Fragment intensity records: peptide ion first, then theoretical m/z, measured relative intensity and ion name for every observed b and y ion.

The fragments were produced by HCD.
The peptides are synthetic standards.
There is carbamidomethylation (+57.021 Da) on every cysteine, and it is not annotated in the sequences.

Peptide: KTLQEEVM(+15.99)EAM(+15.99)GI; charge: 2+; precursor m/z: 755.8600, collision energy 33
132.102(0.14) "y1"
189.123(0.26) "y2"
230.150(0.11) "b2"
336.159(0.90) "y3"
343.234(0.12) "b3"
365.193(0.06) "b6^2"
407.196(0.09) "y4"
414.727(0.13) "b7^2"
471.293(0.20) "b4"
488.244(0.49) "b8^2"
552.766(0.45) "b9^2"
588.284(0.13) "b10^2"
600.335(0.23) "b5"
729.378(0.41) "b6"
828.446(1.00) "b7"
975.482(0.34) "b8"
1104.524(0.35) "b9"
1175.561(0.33) "b10"
1379.618(0.03) "b12"

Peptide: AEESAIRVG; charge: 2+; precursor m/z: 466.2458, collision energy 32
175.108(0.03) "y2"
201.087(0.53) "b2"
258.169(0.01) "y5^2"
330.130(0.03) "b3"
331.209(0.23) "y3"
444.293(0.27) "y4"
515.330(0.27) "y5"
602.362(0.76) "y6"
731.405(1.00) "y7"
757.384(0.01) "b7"
860.447(0.05) "y8"

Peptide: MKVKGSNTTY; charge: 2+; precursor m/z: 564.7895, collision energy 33
182.081(1.00) "y1"
260.143(0.33) "b2"
283.129(0.63) "y2"
359.211(0.33) "b3"
423.729(0.14) "b8^2"
474.253(0.22) "b9^2"
487.306(0.10) "b4"
745.403(0.24) "b7"
770.368(0.25) "y7"
846.450(0.44) "b8"
869.436(0.47) "y8"
947.498(0.25) "b9"
997.531(0.13) "y9"

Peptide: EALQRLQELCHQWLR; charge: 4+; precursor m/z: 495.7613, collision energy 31
175.119(0.10) "y1"
201.087(0.04) "b2"
288.203(0.05) "y2"
370.204(0.12) "y5^2"
450.219(0.13) "y6^2"
474.282(0.17) "y3"
506.761(0.12) "y7^2"
513.605(0.63) "y11^3"
556.291(1.00) "y12^3"
571.282(0.15) "y8^2"
593.986(0.50) "y13^3"
602.341(0.23) "y4"
617.665(0.10) "y14^3"
635.311(0.04) "y9^2"
691.854(0.05) "y10^2"
739.400(0.15) "y5"
833.933(0.01) "y12^2"
899.430(0.07) "y6"
1012.515(0.02) "y7"

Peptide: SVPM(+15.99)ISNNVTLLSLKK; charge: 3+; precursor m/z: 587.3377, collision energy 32
147.113(0.17) "y1"
187.108(0.26) "b2"
275.208(0.12) "y2"
284.160(0.02) "b3"
351.250(0.04) "y6^2"
388.292(0.06) "y3"
401.773(0.08) "y7^2"
451.308(0.02) "y8^2"
475.324(0.29) "y4"
588.408(0.36) "y5"
608.867(0.05) "y11^2"
665.409(0.06) "y12^2"
701.492(0.34) "y6"
738.926(0.10) "y13^2"
787.453(0.79) "y14^2"
802.540(1.00) "y7"
901.608(0.05) "y8"
1015.651(0.04) "y9"
1129.694(0.04) "y10"
1216.726(0.12) "y11"
1329.810(0.10) "y12"

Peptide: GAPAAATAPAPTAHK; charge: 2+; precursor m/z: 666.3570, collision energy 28
129.066(0.01) "b2"
147.113(0.03) "y1"
226.119(0.10) "b3"
284.172(0.06) "y2"
297.156(0.18) "b4"
355.209(0.01) "y3"
368.193(0.32) "b5"
439.230(0.25) "b6"
447.246(0.01) "y9^2"
518.283(0.05) "y11^2"
540.278(0.13) "b7"
553.309(0.17) "y5"
593.304(0.41) "b14^2"
602.328(1.00) "y13^2"
611.315(0.16) "b8"
624.346(0.03) "y6"
721.399(0.97) "y7"
779.405(0.03) "b10"
792.436(0.38) "y8"
893.484(0.56) "y9"
964.521(0.46) "y10"
1035.558(0.25) "y11"
1106.595(0.08) "y12"
1185.601(0.01) "b14"
1203.648(0.01) "y13"